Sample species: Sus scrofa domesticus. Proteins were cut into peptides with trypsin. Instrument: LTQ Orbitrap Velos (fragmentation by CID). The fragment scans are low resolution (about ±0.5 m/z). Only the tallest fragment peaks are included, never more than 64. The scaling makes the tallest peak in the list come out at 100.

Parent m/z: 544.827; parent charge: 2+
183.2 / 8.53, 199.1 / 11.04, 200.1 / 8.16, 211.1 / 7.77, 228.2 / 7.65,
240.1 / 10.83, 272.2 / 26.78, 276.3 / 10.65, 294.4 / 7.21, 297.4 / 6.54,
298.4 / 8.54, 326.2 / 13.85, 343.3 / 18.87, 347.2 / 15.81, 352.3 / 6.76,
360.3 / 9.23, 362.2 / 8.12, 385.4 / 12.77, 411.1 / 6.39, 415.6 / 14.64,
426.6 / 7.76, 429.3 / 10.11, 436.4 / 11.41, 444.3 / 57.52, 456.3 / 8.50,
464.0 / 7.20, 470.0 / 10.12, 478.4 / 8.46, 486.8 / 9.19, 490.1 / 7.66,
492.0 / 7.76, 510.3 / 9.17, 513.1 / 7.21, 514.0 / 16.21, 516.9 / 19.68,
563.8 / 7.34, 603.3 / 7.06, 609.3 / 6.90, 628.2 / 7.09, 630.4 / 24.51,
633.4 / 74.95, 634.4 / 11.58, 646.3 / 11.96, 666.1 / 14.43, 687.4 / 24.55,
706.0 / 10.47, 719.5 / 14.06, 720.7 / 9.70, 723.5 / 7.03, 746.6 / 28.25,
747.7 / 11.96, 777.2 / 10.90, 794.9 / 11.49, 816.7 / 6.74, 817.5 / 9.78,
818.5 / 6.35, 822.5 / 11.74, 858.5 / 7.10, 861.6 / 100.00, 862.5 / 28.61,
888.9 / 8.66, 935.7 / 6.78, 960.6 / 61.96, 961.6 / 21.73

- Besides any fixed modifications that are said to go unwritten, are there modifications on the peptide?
  No reportable modification.

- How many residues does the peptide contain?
  9 residues long.

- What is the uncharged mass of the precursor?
  By the relation M = (m/z − 1.00728) × 2, M is 1087.639 Da.

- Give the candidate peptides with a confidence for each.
  * KVDITFIPR (prob. 0.99)

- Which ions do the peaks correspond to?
  272.2 y2, 385.4 y3, 633.4 y5, 746.6 y6, 861.6 y7, 960.6 y8, 228.2 b2, 343.3 b3, 456.3 b4, 817.5 b7, 326.2 b3-NH3, 687.4 b6-NH3, 634.4 y5 isotope, 747.7 y6 isotope, 818.5 b7 isotope, 862.5 y7 isotope, 961.6 y8 isotope

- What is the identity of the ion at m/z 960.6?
  The identity of the m/z 960.6 peak is y8: the last 8 residues (VDITFIPR), charge 1+.